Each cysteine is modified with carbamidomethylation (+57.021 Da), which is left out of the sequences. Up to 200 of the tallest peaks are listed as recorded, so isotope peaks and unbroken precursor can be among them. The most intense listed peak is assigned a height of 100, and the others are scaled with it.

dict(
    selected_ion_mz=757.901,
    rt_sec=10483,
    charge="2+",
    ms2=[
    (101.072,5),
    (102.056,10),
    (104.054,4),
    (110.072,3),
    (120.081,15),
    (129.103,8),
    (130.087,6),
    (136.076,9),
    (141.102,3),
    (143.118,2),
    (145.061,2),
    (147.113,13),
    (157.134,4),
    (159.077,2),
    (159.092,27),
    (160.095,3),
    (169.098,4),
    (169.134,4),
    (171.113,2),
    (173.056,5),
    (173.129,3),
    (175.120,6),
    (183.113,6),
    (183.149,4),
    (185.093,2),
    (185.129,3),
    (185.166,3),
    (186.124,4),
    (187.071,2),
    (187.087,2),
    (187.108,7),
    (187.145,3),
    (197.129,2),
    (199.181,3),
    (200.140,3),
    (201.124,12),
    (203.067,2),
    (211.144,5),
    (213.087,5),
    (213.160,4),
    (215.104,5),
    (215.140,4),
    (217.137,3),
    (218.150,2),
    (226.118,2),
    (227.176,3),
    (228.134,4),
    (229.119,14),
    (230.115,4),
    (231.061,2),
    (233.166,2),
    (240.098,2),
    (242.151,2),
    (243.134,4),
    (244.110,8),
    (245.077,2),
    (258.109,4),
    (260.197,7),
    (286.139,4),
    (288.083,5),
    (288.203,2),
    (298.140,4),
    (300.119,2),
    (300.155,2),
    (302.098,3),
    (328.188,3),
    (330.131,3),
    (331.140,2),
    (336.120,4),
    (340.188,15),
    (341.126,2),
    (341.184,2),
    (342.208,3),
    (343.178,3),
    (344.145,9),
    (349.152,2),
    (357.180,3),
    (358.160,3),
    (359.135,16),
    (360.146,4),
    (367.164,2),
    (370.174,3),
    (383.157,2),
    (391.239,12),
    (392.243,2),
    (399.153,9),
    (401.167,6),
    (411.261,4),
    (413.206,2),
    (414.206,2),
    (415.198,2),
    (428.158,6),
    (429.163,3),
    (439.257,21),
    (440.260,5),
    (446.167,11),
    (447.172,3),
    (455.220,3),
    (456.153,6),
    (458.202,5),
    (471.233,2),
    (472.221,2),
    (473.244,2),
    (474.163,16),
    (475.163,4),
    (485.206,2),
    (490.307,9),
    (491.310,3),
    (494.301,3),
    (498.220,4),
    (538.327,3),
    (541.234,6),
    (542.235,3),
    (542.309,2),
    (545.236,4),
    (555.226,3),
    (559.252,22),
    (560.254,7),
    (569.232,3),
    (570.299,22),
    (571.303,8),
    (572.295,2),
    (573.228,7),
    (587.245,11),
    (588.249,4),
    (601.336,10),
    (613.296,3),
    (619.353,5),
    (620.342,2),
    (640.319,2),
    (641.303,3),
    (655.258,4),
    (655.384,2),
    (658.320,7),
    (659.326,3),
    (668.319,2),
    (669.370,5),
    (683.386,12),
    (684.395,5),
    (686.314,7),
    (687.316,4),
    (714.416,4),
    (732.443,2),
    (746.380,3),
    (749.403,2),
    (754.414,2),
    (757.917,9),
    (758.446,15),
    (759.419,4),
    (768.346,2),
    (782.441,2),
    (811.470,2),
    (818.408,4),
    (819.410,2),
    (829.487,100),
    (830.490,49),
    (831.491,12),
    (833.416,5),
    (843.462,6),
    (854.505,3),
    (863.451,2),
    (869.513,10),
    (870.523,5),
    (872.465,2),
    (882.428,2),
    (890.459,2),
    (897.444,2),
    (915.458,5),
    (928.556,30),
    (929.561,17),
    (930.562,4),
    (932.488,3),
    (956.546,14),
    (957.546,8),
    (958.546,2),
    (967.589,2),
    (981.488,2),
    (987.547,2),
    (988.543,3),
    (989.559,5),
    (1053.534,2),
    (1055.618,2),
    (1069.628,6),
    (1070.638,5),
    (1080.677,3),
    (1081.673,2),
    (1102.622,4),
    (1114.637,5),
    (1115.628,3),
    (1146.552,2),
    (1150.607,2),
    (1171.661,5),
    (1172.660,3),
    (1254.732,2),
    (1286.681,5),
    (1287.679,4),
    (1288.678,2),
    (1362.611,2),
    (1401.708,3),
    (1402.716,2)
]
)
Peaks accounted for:
y1 +K 147.113
y2 +I 260.197
y3 +M 391.239
y4 +V 490.307
y5 +E 619.353
y7 +PL 829.487
y8 +V 928.556
y9 +W 1114.637
y10 +G 1171.661
y11 +D 1286.681
y12 +D 1401.708
b2 +LD 229.119
b3 +D 344.145
b4 +G 401.167
b5 +W 587.245
b6 +V 686.314
y1-H2O 129.103
y1-NH3 130.087
y5-H2O 601.336
y6-H2O 714.416
y7-H2O 811.470
b4-H2O 383.157
b5-H2O 569.232
a2 201.124
a5 559.252
a6 658.320
int. DDG 288.083
int. PLE 340.188
int. GWV 343.178
int. DGW 359.135
int. VPLE 439.257
int. DGWV 458.202
int. LEVM 473.244
int. DDGW 474.163
int. PLEVM 570.299
immonium E 102.056
immonium M 104.054
immonium W 159.092
immonium W iso1 160.095
y3 iso1 392.243
int. VPLE iso1 440.260
int. DDGW iso1 475.163
y4 iso1 491.310
a5 iso1 560.254
int. PLEVM iso1 571.303
b5 iso1 588.249
a6 iso1 659.326
b6 iso1 687.316
y7 iso1 830.490
y7 iso2 831.491
y8 iso1 929.561
y8 iso2 930.562
y10 iso1 1172.660
y11 iso1 1287.679
y11 iso2 1288.678
y12 iso1 1402.716
Possible identities: {"LDDGWVPLEVMIK": "confident"}
Mods: none
Formula: C70H111N15O20S
Monoisotopic mass: 1513.7851 Da
Backbone bonds with an ion: 11 of 12
Precursor neutral mass: 1513.787 Da

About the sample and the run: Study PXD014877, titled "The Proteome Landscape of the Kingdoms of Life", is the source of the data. The sample: organism: Gallus gallus; fraction: high-pH fraction 7. For digestion, trypsin was used. Spectra were recorded on Q Exactive using HCD fragmentation.